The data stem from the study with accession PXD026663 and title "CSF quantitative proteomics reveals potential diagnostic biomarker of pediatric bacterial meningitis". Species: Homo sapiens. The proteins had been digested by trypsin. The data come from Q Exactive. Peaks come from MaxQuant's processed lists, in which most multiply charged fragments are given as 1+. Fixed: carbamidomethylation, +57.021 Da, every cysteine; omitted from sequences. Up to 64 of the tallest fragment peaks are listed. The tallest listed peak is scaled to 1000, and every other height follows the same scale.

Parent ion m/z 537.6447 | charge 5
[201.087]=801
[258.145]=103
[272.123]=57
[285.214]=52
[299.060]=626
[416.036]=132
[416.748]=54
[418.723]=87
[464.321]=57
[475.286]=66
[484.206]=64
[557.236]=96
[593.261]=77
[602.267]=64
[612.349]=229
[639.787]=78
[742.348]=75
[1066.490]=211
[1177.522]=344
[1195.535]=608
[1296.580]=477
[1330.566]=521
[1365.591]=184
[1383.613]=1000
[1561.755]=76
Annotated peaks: 475.286 = y4; 612.349 = y5; 418.723 = y7 2+; 1066.490 = y9; 1195.535 = y10; 1296.580 = y11; 1383.613 = y12; 201.087 = b2; 272.123 = b3; 258.145 = y2-H2O; 1177.522 = y10-H2O; 639.787 = y11-H2O 2+; 1365.591 = y12-H2O; 557.236 = b10-H2O 2+
Possible peptides:
1. AEAEENEKETAVSTEDDSHHKAEK 90%
Elemental formula: C108H170N32O48 | Explained intensity: 71% | Bond coverage: 9 of 23 | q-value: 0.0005 | Protein match: SPARC-like protein 1 (SPARCL1, Q14515) | Residues the ladder does not order: A1-E2, E4-V12, S18-H19, K21-K24